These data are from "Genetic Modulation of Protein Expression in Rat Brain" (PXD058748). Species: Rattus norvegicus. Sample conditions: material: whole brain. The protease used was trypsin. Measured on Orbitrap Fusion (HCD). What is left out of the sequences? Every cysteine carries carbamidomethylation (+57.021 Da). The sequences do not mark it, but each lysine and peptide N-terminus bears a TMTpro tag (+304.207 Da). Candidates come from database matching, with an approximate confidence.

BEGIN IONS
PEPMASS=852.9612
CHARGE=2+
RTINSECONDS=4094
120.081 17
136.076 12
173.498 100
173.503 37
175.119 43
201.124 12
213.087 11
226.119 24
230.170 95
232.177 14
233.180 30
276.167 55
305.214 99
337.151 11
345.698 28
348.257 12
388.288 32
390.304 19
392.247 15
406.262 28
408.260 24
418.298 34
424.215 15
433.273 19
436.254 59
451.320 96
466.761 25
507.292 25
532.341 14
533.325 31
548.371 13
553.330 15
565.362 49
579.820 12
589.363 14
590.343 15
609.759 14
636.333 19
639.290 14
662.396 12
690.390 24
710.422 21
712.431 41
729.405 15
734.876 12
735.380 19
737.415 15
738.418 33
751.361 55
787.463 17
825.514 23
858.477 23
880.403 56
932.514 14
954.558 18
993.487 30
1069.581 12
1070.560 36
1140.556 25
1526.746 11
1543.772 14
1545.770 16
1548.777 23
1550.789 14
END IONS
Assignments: 451.320 is y1 +K; 565.362 is y2 +N; 712.431 is y3 +F; 825.514 is y4 +L; 954.558 is y5 +E; 1069.581 is y6 +D; 436.254 is b1 +M; 507.292 is b2 +A; 636.333 is b3 +E; 751.361 is b4 +D; 880.403 is b5 +E; 993.487 is b6 +L; 1140.556 is b7 +F; 408.260 is a1; 120.081 is Imm-F; 305.214 is intact tag
Interpretation: MAEDELFNK
Assignment confidence: firm, 99%
Alternatives: n/a
Modified residues: only the fixed ones
Formula: C63[13C]14H123N13[15N]4O23S
Cleavages seen: 8 of 8
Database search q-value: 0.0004
Species: Rattus norvegicus
Neutral mass: 1703.908 Da